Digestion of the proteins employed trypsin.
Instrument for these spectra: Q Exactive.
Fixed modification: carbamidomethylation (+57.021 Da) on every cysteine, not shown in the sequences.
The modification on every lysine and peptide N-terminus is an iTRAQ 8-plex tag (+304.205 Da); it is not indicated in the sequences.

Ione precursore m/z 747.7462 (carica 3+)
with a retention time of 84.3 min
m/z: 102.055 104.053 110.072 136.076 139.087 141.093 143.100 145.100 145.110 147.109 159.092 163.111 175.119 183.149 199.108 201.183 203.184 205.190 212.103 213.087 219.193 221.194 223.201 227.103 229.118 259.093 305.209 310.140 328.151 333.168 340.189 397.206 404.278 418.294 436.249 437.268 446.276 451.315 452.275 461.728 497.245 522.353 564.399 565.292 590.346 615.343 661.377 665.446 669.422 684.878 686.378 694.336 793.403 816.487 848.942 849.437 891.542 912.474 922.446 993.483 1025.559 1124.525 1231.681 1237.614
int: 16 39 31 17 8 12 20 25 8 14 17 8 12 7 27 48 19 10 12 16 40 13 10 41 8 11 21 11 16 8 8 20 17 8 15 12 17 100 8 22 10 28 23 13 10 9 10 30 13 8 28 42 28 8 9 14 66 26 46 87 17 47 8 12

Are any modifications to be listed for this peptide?
No.

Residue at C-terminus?
Lysine, symbol K.

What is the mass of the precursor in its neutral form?
Taking the proton mass 1.00728 off the m/z and then multiplying by 3 gives 2240.217 Da.

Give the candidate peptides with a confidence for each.
MEEVEAMLLPETLK (prob. 99%)

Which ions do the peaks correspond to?
y1 = 451.32; y2 = 564.40; y3 = 665.45; y5 = 891.54; y5(2+) = 446.28; b1 = 436.25; b2 = 565.29; b3 = 694.34; b4 = 793.40; b5 = 922.45; b6 = 993.48; b7 = 1124.53; b8 = 1237.61; y5-18(2+) = 437.27; PE-28 internal = 199.11; PE internal = 227.10; EV internal = 229.12; EE internal = 259.09; PET-18 internal = 310.14; PET internal = 328.15; imm. E = 102.06; imm. M = 104.05; whole tag = 305.21

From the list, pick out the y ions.
y1, y2, y3 and y5.